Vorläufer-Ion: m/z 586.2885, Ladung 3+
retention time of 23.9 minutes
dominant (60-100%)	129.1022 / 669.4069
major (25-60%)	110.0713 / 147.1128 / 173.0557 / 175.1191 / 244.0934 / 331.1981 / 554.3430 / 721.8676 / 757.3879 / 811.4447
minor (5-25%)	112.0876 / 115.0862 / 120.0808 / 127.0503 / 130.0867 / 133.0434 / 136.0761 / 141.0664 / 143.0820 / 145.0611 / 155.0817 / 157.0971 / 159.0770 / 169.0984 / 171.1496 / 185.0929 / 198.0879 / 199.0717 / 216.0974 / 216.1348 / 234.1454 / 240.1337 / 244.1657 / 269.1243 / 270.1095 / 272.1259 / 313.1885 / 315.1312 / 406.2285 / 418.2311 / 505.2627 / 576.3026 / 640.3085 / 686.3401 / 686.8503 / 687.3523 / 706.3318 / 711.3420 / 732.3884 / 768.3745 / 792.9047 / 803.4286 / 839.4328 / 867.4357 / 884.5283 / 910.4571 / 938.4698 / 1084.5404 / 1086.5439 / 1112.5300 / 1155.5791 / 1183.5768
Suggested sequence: GDAAAERPGEAGVASSPSK
Reliability: 99%
Modified residues: none; Formula: C71H117N23O29; Monoisotopic mass: 1755.8388 Da; Matched intensity: 56%; Bonds covered: 12 of 18; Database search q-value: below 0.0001
Fragment ions: 147.1128 is y1, 234.1454 is y2, 331.1981 is y3, 418.2311 is y4, 505.2627 is y5, 576.3026 is y6, 732.3884 is y8, 803.4286 is y9, 1086.5439 is y12, 721.8676 is y15(2+), 757.3879 is y16(2+), 792.9047 is y17(2+), 173.0557 is b2, 244.0934 is b3, 315.1312 is b4, 129.1022 is y1-H2O, 130.0867 is y1-NH3, 216.1348 is y2-H2O, 313.1885 is y3-H2O, 157.0971 is y3-H2O(2+), 145.0611 is a2, 216.0974 is a3, 115.0862 is int AA-CO, 141.0664 is int AS-H2O, 143.0820 is int AA, 155.0817 is int PG, 159.0770 is int AS, 185.0929 is int SP, 272.1259 is int AAE, 112.0876 is R-NH3 immonium

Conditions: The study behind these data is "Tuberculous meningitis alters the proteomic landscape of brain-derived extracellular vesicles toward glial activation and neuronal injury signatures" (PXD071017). Material from Oryctolagus cuniculus was analysed. Sample conditions: material: brain-derived extracellular vesicles. Proteolytic enzyme: trypsin. Spectra were acquired on Orbitrap Exploris 240.